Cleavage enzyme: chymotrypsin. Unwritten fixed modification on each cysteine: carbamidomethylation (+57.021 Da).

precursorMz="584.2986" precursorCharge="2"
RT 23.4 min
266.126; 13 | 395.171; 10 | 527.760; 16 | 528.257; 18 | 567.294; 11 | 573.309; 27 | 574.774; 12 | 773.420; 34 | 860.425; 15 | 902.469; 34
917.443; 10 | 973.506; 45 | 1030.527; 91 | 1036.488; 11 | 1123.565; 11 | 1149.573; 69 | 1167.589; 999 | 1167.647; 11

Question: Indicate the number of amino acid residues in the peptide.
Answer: It has 12 residues.

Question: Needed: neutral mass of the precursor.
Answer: Evaluating 2 × (m/z − 1.00728) gives 1166.583 Da.

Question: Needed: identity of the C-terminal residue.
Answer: It is leucine or isoleucine (L/I).

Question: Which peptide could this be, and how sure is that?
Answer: HGAETVGNRGGL
Reliability: 0.99

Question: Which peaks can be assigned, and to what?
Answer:
573.309 y6
773.420 y8 +TV
902.469 y9 +E
973.506 y10 +A
1030.527 y11 +G
266.126 b3 +HGA
395.171 b4 +E
1036.488 b11
1167.589 p